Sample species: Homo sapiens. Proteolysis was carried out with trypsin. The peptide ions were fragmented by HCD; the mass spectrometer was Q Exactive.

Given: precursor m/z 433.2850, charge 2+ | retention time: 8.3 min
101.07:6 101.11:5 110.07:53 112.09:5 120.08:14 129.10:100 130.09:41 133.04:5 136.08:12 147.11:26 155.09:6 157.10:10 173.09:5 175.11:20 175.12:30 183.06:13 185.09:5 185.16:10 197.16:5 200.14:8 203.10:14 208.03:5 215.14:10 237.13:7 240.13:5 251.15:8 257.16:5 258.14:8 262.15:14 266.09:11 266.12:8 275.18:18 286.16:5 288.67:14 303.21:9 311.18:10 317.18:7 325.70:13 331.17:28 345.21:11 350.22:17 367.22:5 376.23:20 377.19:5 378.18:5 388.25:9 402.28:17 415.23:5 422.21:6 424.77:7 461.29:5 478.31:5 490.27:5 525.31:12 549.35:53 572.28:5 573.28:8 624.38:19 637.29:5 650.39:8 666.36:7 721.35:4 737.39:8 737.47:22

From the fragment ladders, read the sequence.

The precursor at m/z 433.2850 with charge 2+ has a neutral mass of 864.555 Da.

y ladder (C-terminus first), start = water + proton (19.018):
y1 147.11: +128.09 = K
y3 388.25: +241.14 = a gap (could be L/I + Q, in either order)
y4 525.31: +137.06 = H
y5 624.38: +99.07 = V
y6 737.47: +113.09 = L/I
The gap from the last y ion to the whole peptide (MH+) is 128.09, which corresponds to K

Partial sequence: KLVH<241.14>K. Each L may be isoleucine.

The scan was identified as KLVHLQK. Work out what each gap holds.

- LQ: calculated 241.143, observed 241.14
Its calculated mass is 864.555 Da, and the precursor gives 864.555.

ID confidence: 98%
Fragment matches:
  129.10 y1-H2O+
  110.07 Imm-H
  130.09 y1-NH3+
  147.11 y1+
  737.47 y6+
  624.38 y5+
  350.22 int(LVH)
  525.31 y4+
  388.25 y3+
  258.14 y2-NH3+
  424.77 parent-NH3++
  101.07 Imm-Q
  257.16 y2-H2O+
  101.11 a1+
  478.31 b4+
  461.29 b4-NH3+